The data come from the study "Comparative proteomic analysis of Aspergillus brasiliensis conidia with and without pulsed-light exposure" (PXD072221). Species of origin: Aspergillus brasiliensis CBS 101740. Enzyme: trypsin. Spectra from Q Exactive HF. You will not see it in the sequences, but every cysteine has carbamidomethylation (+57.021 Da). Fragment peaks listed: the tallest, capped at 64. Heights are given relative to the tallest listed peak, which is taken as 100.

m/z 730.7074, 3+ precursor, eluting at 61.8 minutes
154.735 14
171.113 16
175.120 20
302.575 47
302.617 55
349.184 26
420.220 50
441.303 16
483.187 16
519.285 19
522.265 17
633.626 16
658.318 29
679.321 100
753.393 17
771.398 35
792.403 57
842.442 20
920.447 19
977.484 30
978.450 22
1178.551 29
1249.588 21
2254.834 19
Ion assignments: 171.113 -> b2, 175.120 -> y1, 349.184 -> y3, 420.220 -> y4, 519.285 -> y5, 679.321 -> y6, 792.403 -> y7, 920.447 -> y8, 977.484 -> y9, 1178.551 -> y11, 1249.588 -> y12
Best match: AVPAAAM[Oxidation]SILANSGQICVASSR
Certainty: 0.99
Mods: oxidation on M7
Calculated mass: 2189.0933 Da
Explained intensity: 55%
Observed mass: 2189.100 Da